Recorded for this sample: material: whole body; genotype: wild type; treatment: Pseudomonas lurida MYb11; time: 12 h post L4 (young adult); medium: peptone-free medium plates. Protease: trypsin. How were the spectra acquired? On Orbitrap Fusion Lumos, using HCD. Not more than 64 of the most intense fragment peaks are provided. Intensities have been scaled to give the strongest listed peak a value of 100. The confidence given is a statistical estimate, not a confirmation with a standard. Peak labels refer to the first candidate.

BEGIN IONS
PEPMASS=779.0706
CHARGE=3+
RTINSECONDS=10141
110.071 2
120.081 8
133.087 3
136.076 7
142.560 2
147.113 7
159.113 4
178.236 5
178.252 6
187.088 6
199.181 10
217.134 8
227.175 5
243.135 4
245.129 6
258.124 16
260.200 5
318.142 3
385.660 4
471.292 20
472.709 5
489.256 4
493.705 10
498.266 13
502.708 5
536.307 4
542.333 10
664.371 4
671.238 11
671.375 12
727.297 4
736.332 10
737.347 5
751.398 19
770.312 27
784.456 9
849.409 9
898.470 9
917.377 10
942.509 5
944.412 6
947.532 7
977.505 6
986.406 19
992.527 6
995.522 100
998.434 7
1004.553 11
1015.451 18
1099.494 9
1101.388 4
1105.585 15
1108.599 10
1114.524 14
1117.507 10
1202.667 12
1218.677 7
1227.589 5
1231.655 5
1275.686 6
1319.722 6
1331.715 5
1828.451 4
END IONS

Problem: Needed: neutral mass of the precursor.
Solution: The calculation (m/z − 1.00728) × 3 returns 2334.190 Da.

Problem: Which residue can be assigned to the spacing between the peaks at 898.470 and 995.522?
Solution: The residue matching the gap of 97.052 is proline (P), residue mass 97.053.

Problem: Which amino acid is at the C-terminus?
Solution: K, that is, lysine.

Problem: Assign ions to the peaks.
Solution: 147.113: y(1)+ | 260.200: y(2)+ | 536.307: y(4)+ | 664.371: y(6)+ | 751.398: y(7)+ | 898.470: y(8)+ | 995.522: y(9)+ | 498.266: y(9)++ | 1108.599: y(10)+ | 258.124: b(2)+ | 944.412: b(9)+ | 1015.451: b(10)+ | 1114.524: b(11)+ | 1227.589: b(12)+ | 977.505: y(9)-H2O+ | 489.256: y(9)-H2O++ | 998.434: b(10)-NH3+ | 199.181: internal LI-CO | 217.134: internal PF-CO | 227.175: internal LI | 243.135: internal EL | 245.129: internal PF | 120.081: imm. F

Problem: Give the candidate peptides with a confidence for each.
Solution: AWIDTNDAGAVLIPFSGAFELK
Estimated probability: 99%

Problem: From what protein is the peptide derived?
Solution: Obg-like ATPase 1 (ola-1, P91917), residues 246 to 267.

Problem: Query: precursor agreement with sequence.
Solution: From the calculated m/z, 779.0705, an error of +0.2 ppm follows.

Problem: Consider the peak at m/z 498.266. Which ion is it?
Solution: m/z 498.266 corresponds to y(9)++, i.e. the last 9 residues (PFSGAFELK), charge 2+.